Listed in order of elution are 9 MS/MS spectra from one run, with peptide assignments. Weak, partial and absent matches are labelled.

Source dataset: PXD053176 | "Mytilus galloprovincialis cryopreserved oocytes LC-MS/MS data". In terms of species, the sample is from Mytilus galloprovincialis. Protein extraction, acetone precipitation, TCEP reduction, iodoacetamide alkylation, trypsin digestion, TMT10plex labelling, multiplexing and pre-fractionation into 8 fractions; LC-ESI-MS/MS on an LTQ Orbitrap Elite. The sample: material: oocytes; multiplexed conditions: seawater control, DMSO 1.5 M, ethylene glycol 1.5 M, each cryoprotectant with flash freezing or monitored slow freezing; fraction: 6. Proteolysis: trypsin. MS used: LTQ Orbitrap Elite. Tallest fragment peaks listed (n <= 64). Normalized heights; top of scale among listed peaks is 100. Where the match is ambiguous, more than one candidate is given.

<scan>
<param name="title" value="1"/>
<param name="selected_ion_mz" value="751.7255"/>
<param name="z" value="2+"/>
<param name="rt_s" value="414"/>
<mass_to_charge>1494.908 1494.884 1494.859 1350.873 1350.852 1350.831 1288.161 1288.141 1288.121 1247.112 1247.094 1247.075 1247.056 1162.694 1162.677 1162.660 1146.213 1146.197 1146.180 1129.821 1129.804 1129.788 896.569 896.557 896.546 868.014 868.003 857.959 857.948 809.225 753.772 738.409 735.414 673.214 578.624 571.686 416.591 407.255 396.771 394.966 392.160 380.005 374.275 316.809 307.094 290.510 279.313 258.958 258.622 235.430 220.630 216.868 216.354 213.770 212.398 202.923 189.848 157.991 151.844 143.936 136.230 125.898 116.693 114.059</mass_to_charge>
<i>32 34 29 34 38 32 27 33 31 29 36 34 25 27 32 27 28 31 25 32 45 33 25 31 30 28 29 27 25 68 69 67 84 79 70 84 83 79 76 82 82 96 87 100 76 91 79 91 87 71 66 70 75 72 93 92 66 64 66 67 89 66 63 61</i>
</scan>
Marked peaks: none made
Call: not identified

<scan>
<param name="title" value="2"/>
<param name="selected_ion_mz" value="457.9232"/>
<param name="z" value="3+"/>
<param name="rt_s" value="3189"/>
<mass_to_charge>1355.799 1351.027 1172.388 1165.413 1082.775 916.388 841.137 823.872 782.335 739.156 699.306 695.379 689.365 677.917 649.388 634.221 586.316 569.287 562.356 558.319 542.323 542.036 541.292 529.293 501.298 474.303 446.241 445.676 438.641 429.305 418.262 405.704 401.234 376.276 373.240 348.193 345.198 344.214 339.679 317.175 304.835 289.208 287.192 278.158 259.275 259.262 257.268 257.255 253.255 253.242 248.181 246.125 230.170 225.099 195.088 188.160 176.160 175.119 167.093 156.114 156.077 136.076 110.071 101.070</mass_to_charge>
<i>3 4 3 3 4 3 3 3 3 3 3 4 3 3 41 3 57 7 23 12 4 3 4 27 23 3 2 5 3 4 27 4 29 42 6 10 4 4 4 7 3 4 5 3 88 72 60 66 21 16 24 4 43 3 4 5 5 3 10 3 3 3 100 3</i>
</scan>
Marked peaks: 376.276 is y1+ +K(tmt); 562.356 is y2+ +W; 649.388 is y3+ +S; 287.192 is b1+ +(tmt)-G; 401.234 is b2+ +N; 529.293 is b3+ +Q; 586.316 is b4+ +G; 405.704 is b6++ +HS; 569.287 is b4-NH3+; 373.240 is a2+; 501.298 is a3+; 558.319 is a4+; 101.070 is immonium Q; 110.071 is immonium H; 230.170 is intact tag
Call: (tmt)-GNQGHSWK(tmt), 95%

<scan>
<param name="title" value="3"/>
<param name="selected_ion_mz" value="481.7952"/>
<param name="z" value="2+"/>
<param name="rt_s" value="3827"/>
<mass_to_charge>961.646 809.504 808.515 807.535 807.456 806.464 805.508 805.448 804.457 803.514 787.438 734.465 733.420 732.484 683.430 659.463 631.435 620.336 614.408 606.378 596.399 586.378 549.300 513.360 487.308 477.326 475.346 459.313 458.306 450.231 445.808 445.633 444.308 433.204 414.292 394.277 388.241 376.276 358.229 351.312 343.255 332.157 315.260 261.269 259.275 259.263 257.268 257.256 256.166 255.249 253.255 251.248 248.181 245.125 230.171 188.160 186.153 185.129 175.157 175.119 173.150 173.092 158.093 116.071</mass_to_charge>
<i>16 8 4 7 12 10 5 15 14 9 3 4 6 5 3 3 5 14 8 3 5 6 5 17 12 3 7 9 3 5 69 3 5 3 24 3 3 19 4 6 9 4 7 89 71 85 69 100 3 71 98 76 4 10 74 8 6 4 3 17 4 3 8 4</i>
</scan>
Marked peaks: 175.119 is y1+ +R; 450.231 is y4+ +TSS; 549.300 is y5+ +V; 620.336 is y6+ +A; 343.255 is b1+ +(tmt)-L; 414.292 is b2+ +A; 513.360 is b3+ +V; 614.408 is b4+ +T; 158.093 is y1-NH3+; 245.125 is y2-NH3+; 332.157 is y3-NH3+; 433.204 is y4-NH3+; 596.399 is b4-H2O+; 683.430 is b5-H2O+; 315.260 is a1+; 230.171 is intact tag
Call: (tmt)-LAVTSSR, 85%

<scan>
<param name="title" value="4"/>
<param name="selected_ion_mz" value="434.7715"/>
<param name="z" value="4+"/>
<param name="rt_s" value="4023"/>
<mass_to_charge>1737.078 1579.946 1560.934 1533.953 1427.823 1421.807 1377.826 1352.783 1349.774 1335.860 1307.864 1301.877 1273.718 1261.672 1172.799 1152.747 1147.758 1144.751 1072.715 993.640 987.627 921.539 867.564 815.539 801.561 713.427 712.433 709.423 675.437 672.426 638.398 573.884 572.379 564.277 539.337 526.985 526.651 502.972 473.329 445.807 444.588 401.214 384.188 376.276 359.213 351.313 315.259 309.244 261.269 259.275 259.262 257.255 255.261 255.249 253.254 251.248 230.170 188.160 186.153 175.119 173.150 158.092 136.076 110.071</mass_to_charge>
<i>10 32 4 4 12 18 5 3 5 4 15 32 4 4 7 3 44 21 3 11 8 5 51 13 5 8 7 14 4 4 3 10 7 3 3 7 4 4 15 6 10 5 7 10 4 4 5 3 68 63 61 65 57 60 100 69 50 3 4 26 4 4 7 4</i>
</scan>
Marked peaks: 175.119 is y1+ +R; 401.214 is y3+ +PE; 564.277 is y4+ +Y; 921.539 is y5+ +K(tmt); 815.539 is b3+ +(tmt)-IK(tmt)D; 1172.799 is b4+ +K(tmt); 1335.860 is b5+ +Y; 158.092 is y1-NH3+; 384.188 is y3-NH3+; 315.259 is a1+; 1307.864 is a5+; 136.076 is immonium Y; 230.170 is intact tag
Call: (tmt)-IK(tmt)DK(tmt)YPER, 55%

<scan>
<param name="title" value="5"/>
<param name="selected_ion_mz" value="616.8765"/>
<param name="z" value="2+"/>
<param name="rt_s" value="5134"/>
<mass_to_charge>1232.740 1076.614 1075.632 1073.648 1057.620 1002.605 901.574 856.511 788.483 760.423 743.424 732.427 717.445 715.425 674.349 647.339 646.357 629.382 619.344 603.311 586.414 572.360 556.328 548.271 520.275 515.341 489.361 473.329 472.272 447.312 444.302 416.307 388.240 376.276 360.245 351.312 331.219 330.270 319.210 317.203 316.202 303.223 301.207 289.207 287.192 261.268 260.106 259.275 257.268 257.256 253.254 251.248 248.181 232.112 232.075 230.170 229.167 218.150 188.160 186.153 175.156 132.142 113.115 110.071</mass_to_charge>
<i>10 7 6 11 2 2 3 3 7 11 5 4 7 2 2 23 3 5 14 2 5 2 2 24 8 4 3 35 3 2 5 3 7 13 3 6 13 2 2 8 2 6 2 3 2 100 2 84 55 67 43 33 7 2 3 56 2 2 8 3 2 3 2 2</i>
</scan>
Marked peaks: 376.276 is y1+ +K(tmt); 473.329 is y2+ +P; 586.414 is y3+ +I; 317.203 is b1+ +(tmt)-S; 388.240 is b2+ +A; 548.271 is b3+ +C(cam); 647.339 is b4+ +V; 760.423 is b5+ +I; 289.207 is a1+; 360.245 is a2+; 520.275 is a3+; 619.344 is a4+; 732.427 is a5+; 1232.740 is precursor+; 230.170 is intact tag
Call: (tmt)-SAC(cam)VIPK(tmt), 75%

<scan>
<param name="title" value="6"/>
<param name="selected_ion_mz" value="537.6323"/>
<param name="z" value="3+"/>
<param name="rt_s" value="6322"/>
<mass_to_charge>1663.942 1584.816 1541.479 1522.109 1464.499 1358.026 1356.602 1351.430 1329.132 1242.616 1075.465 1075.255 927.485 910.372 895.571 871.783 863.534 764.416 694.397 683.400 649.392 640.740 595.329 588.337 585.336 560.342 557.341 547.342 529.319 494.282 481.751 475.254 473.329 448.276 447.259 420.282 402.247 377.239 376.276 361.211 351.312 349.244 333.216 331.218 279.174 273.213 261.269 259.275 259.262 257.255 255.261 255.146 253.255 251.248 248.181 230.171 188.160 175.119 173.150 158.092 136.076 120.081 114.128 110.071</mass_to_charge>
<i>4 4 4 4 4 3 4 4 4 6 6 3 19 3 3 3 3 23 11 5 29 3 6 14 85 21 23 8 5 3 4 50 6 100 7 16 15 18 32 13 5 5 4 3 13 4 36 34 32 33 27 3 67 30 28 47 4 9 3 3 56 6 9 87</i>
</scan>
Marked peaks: 376.276 is y1+ +K(tmt); 649.392 is y3+ +LC(cam); 764.416 is y4+ +D; 927.485 is y5+ +Y; 377.239 is b1+ +(tmt)-F; 448.276 is b2+ +A; 585.336 is b3+ +H; 481.751 is b6++ +VYD; 349.244 is a1+; 420.282 is a2+; 557.341 is a3+; 110.071 is immonium H; 120.081 is immonium F; 136.076 is immonium Y; 230.171 is intact tag
Call: (tmt)-FAHVYDLC(cam)K(tmt), 90%

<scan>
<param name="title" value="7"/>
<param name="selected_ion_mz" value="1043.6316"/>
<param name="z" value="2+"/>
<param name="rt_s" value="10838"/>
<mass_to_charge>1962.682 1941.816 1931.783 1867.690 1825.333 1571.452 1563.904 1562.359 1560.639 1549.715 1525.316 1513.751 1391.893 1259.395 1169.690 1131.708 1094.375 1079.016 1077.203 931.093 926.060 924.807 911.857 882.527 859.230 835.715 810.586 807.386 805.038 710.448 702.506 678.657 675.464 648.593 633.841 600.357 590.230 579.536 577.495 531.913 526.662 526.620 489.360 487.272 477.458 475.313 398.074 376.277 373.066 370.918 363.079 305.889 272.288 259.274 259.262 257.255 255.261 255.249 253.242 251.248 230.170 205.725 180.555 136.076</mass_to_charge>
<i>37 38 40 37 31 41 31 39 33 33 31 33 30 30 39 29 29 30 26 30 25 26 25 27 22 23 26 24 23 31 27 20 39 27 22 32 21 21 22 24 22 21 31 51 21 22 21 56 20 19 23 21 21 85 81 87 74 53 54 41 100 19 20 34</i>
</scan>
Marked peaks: 376.277 is y1+ +K(tmt); 489.360 is y2+ +L; 675.464 is y4+ +SV; 487.272 is b3+ +(tmt)-GAE; 600.357 is b4+ +L; 230.170 is intact tag
Call: (tmt)-GAELINQTLIESVLK(tmt), 90%

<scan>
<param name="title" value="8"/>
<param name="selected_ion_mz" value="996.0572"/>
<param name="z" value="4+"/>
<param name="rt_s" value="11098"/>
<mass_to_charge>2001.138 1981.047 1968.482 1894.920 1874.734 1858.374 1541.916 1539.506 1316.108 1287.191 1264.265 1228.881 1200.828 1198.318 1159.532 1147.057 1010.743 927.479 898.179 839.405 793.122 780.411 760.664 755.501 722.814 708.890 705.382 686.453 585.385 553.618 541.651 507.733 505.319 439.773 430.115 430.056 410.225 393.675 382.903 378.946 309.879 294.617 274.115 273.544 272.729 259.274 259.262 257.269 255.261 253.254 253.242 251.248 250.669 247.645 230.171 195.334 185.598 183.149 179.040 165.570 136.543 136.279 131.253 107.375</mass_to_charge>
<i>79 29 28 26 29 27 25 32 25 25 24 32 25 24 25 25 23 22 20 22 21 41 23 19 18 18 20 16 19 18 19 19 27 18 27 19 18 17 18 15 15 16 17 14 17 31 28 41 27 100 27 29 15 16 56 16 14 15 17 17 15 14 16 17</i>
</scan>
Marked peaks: 505.319 is y2+ +EK(tmt); 780.411 is y5+ +GSM; 927.479 is y6+ +F; 1981.047 is y15+; 2001.138 is b13+; 705.382 is y4-H2O+; 230.171 is intact tag
Call: (tmt)-IK(tmt)EDGGK(tmt)VTEAANILQELQVETFGSMEK(tmt), 60%

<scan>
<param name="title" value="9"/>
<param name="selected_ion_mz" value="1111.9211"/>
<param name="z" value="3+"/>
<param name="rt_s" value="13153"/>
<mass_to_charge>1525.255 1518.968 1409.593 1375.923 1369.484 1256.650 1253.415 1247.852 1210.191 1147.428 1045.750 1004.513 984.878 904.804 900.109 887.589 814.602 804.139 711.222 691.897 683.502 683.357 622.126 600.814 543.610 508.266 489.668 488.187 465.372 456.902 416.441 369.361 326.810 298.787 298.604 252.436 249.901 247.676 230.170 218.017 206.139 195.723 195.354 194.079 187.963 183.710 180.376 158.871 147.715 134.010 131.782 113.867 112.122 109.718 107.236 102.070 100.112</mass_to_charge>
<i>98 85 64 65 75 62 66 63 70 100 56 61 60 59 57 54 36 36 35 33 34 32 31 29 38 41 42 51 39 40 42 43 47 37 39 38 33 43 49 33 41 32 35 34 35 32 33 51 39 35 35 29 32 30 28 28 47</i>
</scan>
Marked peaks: none made
Call: unknown